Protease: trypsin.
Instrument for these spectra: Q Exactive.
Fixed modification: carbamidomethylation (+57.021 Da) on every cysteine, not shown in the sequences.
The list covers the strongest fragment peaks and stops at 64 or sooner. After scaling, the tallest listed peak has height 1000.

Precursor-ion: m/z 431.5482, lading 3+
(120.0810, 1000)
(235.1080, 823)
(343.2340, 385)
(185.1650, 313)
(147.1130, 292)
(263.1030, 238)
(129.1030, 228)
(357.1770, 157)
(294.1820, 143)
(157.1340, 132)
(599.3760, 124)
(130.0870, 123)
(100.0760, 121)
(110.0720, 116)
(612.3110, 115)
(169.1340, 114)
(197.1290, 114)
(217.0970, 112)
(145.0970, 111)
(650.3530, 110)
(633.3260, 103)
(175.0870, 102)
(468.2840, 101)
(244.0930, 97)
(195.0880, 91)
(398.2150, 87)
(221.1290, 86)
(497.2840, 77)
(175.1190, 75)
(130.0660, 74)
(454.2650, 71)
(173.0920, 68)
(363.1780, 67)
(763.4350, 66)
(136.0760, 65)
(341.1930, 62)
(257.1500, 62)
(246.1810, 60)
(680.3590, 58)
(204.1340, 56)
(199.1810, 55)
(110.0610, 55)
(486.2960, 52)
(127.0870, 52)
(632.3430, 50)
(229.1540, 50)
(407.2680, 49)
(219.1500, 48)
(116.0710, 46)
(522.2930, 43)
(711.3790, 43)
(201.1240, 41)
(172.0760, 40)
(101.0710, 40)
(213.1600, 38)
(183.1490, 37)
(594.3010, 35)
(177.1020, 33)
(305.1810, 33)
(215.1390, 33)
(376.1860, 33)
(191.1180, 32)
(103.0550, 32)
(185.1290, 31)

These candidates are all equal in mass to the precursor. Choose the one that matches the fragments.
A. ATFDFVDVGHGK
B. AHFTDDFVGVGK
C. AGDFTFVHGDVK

Choose A, ATFDFVDVGHGK.

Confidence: secure
Ion assignments:
  110.0720 imm H
  120.0810 imm F
  129.1030 y1-H2O
  130.0870 y1-NH3
  145.0970 a2
  147.1130 y1
  173.0920 b2
  204.1340 y2
  341.1930 y3
  398.2150 y4
  497.2840 y5
  594.3010 y6-H2O
  612.3110 y6
  711.3790 y7